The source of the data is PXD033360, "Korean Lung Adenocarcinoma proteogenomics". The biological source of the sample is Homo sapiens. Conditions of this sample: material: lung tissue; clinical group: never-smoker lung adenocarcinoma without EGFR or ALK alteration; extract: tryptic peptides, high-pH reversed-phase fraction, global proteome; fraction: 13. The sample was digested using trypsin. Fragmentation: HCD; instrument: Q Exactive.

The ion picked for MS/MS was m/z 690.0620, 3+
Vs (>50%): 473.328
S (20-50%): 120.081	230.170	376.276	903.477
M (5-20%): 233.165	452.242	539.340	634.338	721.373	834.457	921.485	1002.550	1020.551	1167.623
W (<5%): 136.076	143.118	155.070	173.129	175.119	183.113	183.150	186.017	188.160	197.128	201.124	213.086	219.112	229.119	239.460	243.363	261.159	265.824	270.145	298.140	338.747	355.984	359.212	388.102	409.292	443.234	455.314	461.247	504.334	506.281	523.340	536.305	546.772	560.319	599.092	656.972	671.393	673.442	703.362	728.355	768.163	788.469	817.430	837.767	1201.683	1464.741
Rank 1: (tmt)-EFQSLSVFIDSIPK(tmt), probability 99%
PTMs: a TMT 6/10/11-plex tag on the N-terminus and a TMT 6/10/11-plex tag on K14
Formula: C91[13C]8H156N18[15N]2O27
Error: -0.8 ppm
Share of listed intensity explained: 78%
Bond coverage: 12 of 13
Measured neutral mass: 2067.164 Da
Residues whose order the peaks leave open: S11-I12
Fragment annotation:
376.276 y1
473.328 y2
673.442 y4
788.469 y5
359.212 b1
506.281 b2
634.338 b3
721.373 b4
834.457 b5
921.485 b6
1020.551 b7
1167.623 b8
455.314 y2-H2O
703.362 b4-H2O
817.430 b5-NH3
903.477 b6-H2O
1002.550 b7-H2O
173.129 int. SL-CO
183.113 int. SL-H2O
201.124 int. SL
229.119 int. ID
233.165 int. FI-CO
261.159 int. FI
120.081 Imm-F
230.170 tag ion